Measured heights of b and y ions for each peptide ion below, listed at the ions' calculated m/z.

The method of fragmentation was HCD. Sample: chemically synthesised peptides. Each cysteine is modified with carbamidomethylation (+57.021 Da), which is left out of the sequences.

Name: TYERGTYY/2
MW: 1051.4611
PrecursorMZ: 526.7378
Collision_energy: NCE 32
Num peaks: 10
182.08 739 y1
265.12 130 b2
345.14 180 y2
550.26 50 b4
607.28 120 b5
659.31 140 y5
708.33 529 b6
788.36 999 y6
871.39 539 b7
951.42 330 y7

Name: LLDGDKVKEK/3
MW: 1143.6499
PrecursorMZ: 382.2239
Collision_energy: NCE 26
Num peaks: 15
147.11 100 y1
227.18 80 b2
276.16 50 y2
316.21 30 y5 2+
342.20 10 b3
373.72 10 y6 2+
402.23 330 y7 2+
404.25 60 y3
459.75 999 y8 2+
503.32 60 y4
516.29 669 y9 2+
631.41 50 y5
746.44 20 y6
803.46 70 y7
918.49 40 y8

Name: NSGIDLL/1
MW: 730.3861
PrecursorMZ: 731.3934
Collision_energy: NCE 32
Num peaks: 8
202.08 999 b2
245.19 90 y2
259.10 799 b3
360.21 40 y3
372.19 150 b4
487.21 400 b5
600.30 100 b6
617.35 20 y6

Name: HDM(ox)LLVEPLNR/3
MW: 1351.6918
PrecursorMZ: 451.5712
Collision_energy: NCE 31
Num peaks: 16
175.12 90 y1
200.57 20 b3 2+
250.15 200 y4 2+
253.09 60 b2
257.11 10 b4 2+
289.16 110 y2
313.65 40 b5 2+
400.13 210 b3
402.25 130 y3
499.30 999 y4
513.21 649 b4
626.30 370 b5
628.34 230 y5
725.37 120 b6
727.41 190 y6
854.41 10 b7

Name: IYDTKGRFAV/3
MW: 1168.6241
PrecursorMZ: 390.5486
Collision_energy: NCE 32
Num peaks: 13
118.09 80 y1
189.12 50 y2
277.15 40 b2
339.21 150 y6 2+
389.73 300 y7 2+
392.18 10 b3
447.25 170 y8 2+
492.29 30 y4
528.78 140 y9 2+
549.31 999 y5
677.41 370 y6
778.46 310 y7
893.48 180 y8

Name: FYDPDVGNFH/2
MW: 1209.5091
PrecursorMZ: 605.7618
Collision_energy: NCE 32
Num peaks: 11
156.08 969 y1
303.15 190 y2
311.14 230 b2
393.18 300 y7 2+
417.19 110 y3
426.17 300 b3
474.21 390 y4
573.28 360 y5
688.30 240 y6
785.36 999 y7
900.38 460 y8

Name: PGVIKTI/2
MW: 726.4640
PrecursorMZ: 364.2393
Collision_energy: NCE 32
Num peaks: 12
132.10 270 y1
155.08 769 b2
233.15 300 y2
254.15 999 b3
298.69 170 b6 2+
361.24 380 y3
367.23 230 b4
474.33 140 y4
495.33 90 b5
573.40 30 y5
596.38 60 b6
630.42 190 y6

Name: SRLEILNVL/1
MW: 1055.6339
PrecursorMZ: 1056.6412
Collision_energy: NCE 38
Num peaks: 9
231.17 62 y2
244.14 479 b2
357.22 125 b3
486.27 999 b4
599.35 250 b5
712.44 187 b6
826.48 520 b7
925.55 125 b8
969.61 62 y8

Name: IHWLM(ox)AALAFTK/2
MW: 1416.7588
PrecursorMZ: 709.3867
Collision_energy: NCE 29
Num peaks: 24
147.11 70 y1
248.16 130 y2
251.15 999 b2
395.23 90 y3
420.22 30 b7 2+
437.23 360 b3
466.27 90 y4
476.76 30 b8 2+
512.28 20 b9 2+
550.31 50 b4
579.35 60 y5
584.32 20 y10 2+
650.39 50 y6
652.84 470 y11 2+
697.35 30 b5
721.42 90 y7
768.39 30 b6
839.42 70 b7
868.46 120 y8
952.51 50 b8
981.54 200 y9
1023.54 70 b9
1167.62 500 y10
1170.61 30 b10

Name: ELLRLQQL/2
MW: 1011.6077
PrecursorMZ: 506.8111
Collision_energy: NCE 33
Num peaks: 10
132.10 799 y1
243.13 679 b2
260.16 130 y2
441.26 110 b7 2+
512.32 220 b4
625.40 120 b5
657.40 230 y5
753.46 999 b6
770.49 719 y6
881.52 300 b7

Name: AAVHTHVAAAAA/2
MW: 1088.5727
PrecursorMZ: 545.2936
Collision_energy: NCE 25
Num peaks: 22
143.08 40 b2
161.09 110 y2
232.13 40 y3
242.15 10 b3
303.17 20 y4
358.70 40 b7 2+
374.20 10 y5
379.21 10 b4
394.21 150 b8 2+
424.72 20 y9 2+
429.73 549 b9 2+
465.25 999 b10 2+
474.26 20 y10 2+
500.77 500 b11 2+
509.78 20 y11 2+
617.32 30 b6
711.38 20 y8
716.38 50 b7
787.42 60 b8
848.44 20 y9
858.46 70 b9
929.50 100 b10